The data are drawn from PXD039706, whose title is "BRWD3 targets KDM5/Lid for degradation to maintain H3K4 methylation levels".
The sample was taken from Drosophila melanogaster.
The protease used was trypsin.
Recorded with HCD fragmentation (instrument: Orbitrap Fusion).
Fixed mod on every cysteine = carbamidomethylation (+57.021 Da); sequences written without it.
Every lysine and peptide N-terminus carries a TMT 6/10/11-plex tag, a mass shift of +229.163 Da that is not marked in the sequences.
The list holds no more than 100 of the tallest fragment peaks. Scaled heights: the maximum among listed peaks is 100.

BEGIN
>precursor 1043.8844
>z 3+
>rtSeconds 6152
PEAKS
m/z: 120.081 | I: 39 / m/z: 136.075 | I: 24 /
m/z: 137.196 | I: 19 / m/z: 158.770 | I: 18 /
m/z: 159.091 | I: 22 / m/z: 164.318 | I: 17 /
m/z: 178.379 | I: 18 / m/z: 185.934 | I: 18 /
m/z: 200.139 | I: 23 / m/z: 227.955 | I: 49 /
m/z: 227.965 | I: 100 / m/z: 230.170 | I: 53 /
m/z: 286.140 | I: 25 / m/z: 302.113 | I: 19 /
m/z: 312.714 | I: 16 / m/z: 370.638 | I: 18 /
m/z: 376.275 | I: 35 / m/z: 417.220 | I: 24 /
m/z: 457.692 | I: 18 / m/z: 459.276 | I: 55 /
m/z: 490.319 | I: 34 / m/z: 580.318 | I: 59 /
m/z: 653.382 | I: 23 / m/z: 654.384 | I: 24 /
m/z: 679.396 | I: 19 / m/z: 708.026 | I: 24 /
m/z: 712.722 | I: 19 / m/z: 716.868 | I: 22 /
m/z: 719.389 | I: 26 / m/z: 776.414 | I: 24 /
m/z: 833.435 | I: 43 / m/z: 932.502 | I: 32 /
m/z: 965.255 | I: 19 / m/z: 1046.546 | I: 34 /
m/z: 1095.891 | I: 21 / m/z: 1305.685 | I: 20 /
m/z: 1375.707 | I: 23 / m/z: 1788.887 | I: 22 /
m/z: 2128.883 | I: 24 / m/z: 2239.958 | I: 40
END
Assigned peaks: 120.081 -> F immonium; 136.075 -> Y immonium; 159.091 -> W immonium; 230.170 -> whole tag; 286.140 -> int DGI; 376.275 -> y1; 459.276 -> b3; 490.319 -> y2; 653.382 -> y3; 719.389 -> b5; 776.414 -> b6; 833.435 -> b7; 932.502 -> b8; 1046.546 -> b9; 1375.707 -> b12
Peptide matches:
  GATPYGGVNLTDGIVFDGLWDVYNK, high
Mods: only the fixed ones | Elemental formula: C139[13C]8H219N31[15N]2O42 | Calculated monoisotopic mass: 3128.6224 Da | Error: +2.8 ppm | Intensity explained: 42% | Bonds covered: 10 of 24 | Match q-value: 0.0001 | Observed mass: 3128.631 Da